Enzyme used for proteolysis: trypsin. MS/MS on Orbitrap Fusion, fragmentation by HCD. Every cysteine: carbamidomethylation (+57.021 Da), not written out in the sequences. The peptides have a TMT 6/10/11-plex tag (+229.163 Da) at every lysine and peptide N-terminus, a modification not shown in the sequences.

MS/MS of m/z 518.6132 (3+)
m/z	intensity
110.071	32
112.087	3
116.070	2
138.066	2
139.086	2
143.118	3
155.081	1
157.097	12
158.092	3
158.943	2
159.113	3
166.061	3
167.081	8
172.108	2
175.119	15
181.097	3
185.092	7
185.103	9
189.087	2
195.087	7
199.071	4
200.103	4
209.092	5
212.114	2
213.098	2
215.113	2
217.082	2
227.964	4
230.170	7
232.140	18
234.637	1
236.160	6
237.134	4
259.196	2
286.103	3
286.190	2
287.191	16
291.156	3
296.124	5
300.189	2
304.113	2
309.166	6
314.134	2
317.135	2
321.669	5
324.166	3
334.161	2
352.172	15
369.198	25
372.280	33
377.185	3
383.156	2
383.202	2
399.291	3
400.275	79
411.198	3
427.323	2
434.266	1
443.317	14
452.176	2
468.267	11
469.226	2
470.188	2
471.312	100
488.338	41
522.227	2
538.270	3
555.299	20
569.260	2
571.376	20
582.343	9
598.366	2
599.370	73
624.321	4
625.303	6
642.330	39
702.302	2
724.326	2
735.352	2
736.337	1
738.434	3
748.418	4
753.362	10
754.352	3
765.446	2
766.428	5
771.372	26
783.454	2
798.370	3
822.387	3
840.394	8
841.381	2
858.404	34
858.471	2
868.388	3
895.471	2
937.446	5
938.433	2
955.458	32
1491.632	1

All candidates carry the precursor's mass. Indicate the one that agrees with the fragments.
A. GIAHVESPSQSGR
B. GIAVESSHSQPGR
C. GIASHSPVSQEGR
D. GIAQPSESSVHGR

Option: D; peptide: GIAQPSESSVHGR.

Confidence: confident
Peak assignments:
y1 175.12
y2 232.14
y3 369.20
y3(2+) 185.10
y4 468.27
y4(2+) 234.64
y5 555.30
y6 642.33
y6(2+) 321.67
y7 771.37
y8 858.40
y9 955.46
b1 287.19
b2 400.28
b3 471.31
b4 599.37
b6 783.45
y1-NH3 158.09
y2-NH3 215.11
y3-NH3 352.17
y5-NH3 538.27
y6-H2O 624.32
y6-NH3 625.30
y7-H2O 753.36
y7-NH3 754.35
y7-H2O(2+) 377.19
y8-H2O 840.39
y8-NH3 841.38
y9-H2O 937.45
y9-NH3 938.43
y9-H2O(2+) 469.23
b4-NH3 582.34
b6-H2O 765.45
b6-NH3 766.43
b7-NH3 895.47
a1 259.20
a2 372.28
a3 443.32
a4 571.38
internal PS-CO 157.10
internal PS-H2O 167.08
internal AQ-CO 172.11
internal PS 185.09
internal SE-CO 189.09
internal HG 195.09
internal SE-H2O 199.07
internal AQ 200.10
internal SE 217.08
internal VH 237.13
internal SES-H2O 286.10
internal PSE-H2O 296.12
internal SES 304.11
internal PSE 314.13
internal SVH 324.17
internal SSVH 411.20
H immonium 110.07
R-NH3 immonium 112.09
cleaved tag 230.17